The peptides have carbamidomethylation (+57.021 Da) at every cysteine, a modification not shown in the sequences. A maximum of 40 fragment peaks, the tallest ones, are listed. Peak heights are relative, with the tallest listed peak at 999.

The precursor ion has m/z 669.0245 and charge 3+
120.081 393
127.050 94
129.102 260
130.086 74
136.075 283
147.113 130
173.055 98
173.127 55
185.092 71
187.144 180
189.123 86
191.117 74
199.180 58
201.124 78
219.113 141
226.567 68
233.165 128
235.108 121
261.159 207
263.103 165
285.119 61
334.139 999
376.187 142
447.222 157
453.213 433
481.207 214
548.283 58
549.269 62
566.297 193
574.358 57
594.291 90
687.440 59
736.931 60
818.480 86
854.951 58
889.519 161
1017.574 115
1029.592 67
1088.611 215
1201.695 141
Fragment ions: [(147.113, "y1"), (574.358, "y5"), (687.440, "y6"), (818.480, "y7"), (889.519, "y8"), (1017.574, "y9"), (1088.611, "y10"), (1201.695, "y11"), (736.931, "y14(2+)"), (173.055, "b2"), (129.102, "y1-H2O"), (130.086, "y1-NH3")]
Possible sequences: {"GDGTTTATVLAQAMIKEGLK": "confident, 99%"}
PTMs: none
Calculated mass: 2004.0561 Da
Error: -2.2 ppm
Matched intensity: 24%
Cleavages seen: 10 of 19
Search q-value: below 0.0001
Protein match: Chaperonin GroEL (groEL, H9U9J6)
Protein's organism: Fervidobacterium pennivorans
Observed mass: 2004.052 Da
Order taken from the database: G1-D2, G3-T6, A7-V9, K16-L19

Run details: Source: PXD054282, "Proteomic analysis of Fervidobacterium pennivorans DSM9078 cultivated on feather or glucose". Sample origin: Fervidobacterium pennivorans DSM 9078. The sample: strain: DSM 9078; genome: CP003260. The protease used was trypsin. Acquired on Orbitrap Exploris 480.